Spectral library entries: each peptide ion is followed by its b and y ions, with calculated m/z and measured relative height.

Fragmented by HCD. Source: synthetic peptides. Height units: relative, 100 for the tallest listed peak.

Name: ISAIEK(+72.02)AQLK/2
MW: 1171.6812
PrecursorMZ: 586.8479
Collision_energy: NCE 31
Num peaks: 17
147.11 29 y1
201.12 57 b2
260.20 11 y2
272.16 52 b3
388.26 17 y3
394.73 3 y6 2+
451.27 2 y7 2+
459.29 40 y4
486.79 2 y8 2+
530.31 25 y9 2+
659.41 27 y5
785.44 6 b7
788.45 100 y6
901.54 33 y7
913.50 1 b8
972.57 60 y8
1059.60 69 y9

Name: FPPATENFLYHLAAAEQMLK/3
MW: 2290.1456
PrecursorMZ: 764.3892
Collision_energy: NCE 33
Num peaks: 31
147.11 36 y1
245.13 68 b2
260.20 31 y2
342.18 5 b3
391.24 31 y3
413.22 3 b4
519.30 20 y4
556.30 21 y10 2+
637.83 8 y11 2+
648.34 18 y5
659.32 6 b11 2+
719.38 29 y6
757.35 20 b7
767.91 7 y13 2+
790.41 53 y7
822.41 6 b15 2+
824.93 10 y14 2+
861.45 100 y8
939.97 18 y16 2+
974.53 71 y9
1016.49 11 b18 2+
1017.50 6 b9
1024.02 97 y18 2+
1072.55 6 y19 2+
1073.03 7 b19 2+
1111.59 76 y10
1274.66 56 y11
1387.74 24 y12
1534.81 13 y13
1648.85 11 y14
1777.89 4 y15

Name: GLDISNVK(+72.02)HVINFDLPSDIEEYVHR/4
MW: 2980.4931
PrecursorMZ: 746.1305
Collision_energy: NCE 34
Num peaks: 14
171.11 35 b2
175.12 37 y1
235.12 5 y5 3+
286.14 46 b3
312.18 15 y2
574.31 21 y4
622.80 53 y10 2+
703.35 19 y5
832.39 34 y6
945.48 24 y7
1060.51 16 y8
1147.54 31 y9
1244.59 100 y10
1357.67 14 y11

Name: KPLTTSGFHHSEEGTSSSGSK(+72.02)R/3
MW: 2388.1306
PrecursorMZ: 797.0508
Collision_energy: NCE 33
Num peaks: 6
710.82 51 y13 2+
969.52 41 b9
1025.96 61 y19 2+
1067.50 32 y10
1131.03 100 y21 2+
1283.57 35 y12

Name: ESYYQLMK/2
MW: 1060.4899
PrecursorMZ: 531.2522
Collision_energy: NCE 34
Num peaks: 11
147.11 65 y1
217.08 11 b2
278.15 54 y2
341.68 2 y5 2+
391.24 53 y3
423.21 3 y6 2+
519.30 50 y4
682.36 100 y5
784.35 2 b6
845.42 32 y6
932.45 13 y7

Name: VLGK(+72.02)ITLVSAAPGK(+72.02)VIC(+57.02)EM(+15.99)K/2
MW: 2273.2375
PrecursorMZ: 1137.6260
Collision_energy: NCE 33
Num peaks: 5
147.11 29 y1
213.16 72 b2
470.30 100 b4
684.43 45 b6
797.51 47 b7

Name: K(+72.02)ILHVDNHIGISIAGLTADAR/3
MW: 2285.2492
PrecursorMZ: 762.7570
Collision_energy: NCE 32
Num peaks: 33
175.12 64 y1
181.10 9 y3 2+
246.16 93 y2
267.14 3 y5 2+
314.21 31 b2
361.18 6 y3
427.29 7 b3
432.22 12 y4
515.28 70 b8 2+
533.27 3 y5
564.35 18 b4
571.82 21 b9 2+
600.33 54 b10 2+
646.35 27 y6
656.87 24 b11 2+
700.39 25 b12 2+
703.37 57 y7
774.41 64 y8
778.45 4 b6
792.45 15 b14 2+
820.96 19 b15 2+
861.96 6 y17 2+
877.50 4 b16 2+
887.49 7 y9
892.49 18 b7
930.49 13 y18 2+
963.54 3 b18 2+
974.53 17 y10
987.03 7 y19 2+
1029.55 21 b8
1087.61 6 y11
1144.63 100 y12
1257.72 10 y13

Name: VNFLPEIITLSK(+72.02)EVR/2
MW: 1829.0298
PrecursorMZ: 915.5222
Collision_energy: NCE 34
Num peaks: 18
175.12 4 y1
214.12 52 b2
274.19 3 y2
361.19 37 b3
403.23 1 y3
474.27 1 b4
603.35 2 y4
678.89 1 y11 2+
690.38 7 y5
700.37 1 b6
803.46 5 y6
904.51 16 y7
1017.59 16 y8
1130.68 9 y9
1259.72 5 y10
1356.77 100 y11
1469.86 4 y12
1616.93 2 y13